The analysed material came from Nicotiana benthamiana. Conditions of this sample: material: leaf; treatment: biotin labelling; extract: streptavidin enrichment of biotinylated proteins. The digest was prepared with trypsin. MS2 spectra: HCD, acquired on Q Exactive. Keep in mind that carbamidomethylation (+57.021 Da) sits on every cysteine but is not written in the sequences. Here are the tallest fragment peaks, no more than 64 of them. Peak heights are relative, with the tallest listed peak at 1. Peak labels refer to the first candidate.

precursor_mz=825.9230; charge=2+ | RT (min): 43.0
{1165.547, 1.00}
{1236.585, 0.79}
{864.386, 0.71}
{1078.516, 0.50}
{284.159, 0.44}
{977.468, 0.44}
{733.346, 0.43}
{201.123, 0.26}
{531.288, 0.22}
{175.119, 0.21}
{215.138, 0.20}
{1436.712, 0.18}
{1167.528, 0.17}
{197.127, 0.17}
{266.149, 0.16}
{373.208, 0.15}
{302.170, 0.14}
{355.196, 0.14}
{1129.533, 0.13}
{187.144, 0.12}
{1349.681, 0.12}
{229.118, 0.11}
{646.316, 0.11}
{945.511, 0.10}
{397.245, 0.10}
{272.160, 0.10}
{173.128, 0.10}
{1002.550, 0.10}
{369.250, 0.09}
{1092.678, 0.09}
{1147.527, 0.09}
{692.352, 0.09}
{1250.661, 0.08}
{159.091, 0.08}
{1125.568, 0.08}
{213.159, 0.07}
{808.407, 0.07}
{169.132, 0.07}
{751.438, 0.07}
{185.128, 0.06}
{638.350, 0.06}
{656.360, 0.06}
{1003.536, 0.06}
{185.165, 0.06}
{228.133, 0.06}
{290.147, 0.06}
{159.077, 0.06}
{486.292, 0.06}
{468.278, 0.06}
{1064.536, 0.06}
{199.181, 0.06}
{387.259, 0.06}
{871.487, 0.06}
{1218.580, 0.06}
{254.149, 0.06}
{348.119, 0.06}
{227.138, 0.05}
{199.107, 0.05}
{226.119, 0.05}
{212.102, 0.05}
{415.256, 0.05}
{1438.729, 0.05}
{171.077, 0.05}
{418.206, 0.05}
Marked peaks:
- y1 +R, 175.119
- y2 +D, 290.147
- y3 +Q, 418.206
- y4 +L, 531.288
- y5 +D, 646.316
- y6 +S, 733.346
- y7 +M, 864.386
- y8 +L, 977.468
- y9 +T, 1078.516
- y10 +S, 1165.547
- y11 +A, 1236.585
- y12 +L, 1349.681
- y13 +S, 1436.712
- b2 +LT, 215.138
- b3 +S, 302.170
- b4 +L, 415.256
- b5 +A, 486.292
- y10-18, 1147.527
- y11-18, 1218.580
- b2-18, 197.127
- b3-18, 284.159
- b4-18, 397.245
- b5-18, 468.278
- b7-18, 656.360
- a2, 187.144
- a4, 387.259
- AS internal, 159.077
- SL-28 internal, 173.128
- LA internal, 185.128
- SL internal, 201.123
- DL internal, 229.118
- SLA-18 internal, 254.149
- SLA internal, 272.160
- TSLA internal, 373.208
Peptide call: LTSLASTLMSDLQDR
Confidence in the match: very high, 99%
Mods: none
Formula: C68H119N19O26S
Monoisotopic mass: 1649.8294 Da
Precursor mass error: +1.2 ppm
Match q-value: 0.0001
Measured neutral mass: 1649.831 Da